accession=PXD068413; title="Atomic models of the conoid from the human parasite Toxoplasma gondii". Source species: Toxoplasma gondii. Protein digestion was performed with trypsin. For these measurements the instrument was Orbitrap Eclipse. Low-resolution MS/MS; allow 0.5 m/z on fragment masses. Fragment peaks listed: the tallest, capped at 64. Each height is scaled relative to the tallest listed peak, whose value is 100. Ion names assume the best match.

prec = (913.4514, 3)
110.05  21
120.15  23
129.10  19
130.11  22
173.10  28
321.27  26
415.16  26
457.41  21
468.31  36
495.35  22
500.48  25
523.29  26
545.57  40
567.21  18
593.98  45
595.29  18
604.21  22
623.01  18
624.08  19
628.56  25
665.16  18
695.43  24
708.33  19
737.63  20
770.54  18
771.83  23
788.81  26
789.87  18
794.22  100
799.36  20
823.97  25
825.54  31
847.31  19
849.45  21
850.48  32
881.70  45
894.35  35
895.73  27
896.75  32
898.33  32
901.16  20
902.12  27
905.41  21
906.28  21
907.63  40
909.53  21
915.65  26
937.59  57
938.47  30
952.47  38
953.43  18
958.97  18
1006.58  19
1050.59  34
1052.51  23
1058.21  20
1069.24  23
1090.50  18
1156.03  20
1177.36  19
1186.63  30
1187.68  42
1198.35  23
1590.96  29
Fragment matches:
m/z 321.27: y3
m/z 468.31: y4
m/z 695.43: y6
m/z 952.47: y8
m/z 545.57: y9^2
m/z 1186.63: y10
m/z 593.98: y10^2
m/z 1177.36: y21^2
m/z 523.29: b5
m/z 937.59: b9
m/z 1050.59: b10
m/z 825.54: b16^2
m/z 894.35: b17^2
m/z 129.10: y1-H2O
m/z 130.11: y1-NH3
m/z 173.10: a2
m/z 495.35: a5
m/z 909.53: a9
m/z 907.63: prec-H2O^3
m/z 110.05: H immonium
m/z 120.15: F immonium
m/z 938.47: b9 13C
m/z 953.43: y8 13C
Proposed peptide: TVNAHGDEIIVSTQSPHEQQVFSSK 0.99
Modified residues: none | Elemental formula: C117H184N34O42 | Error: +0.6 ppm | Matched intensity: 40% | Bond coverage: 10 of 24 | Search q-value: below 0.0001 | Taxon: Toxoplasma gondii | Observed mass: 2737.332 Da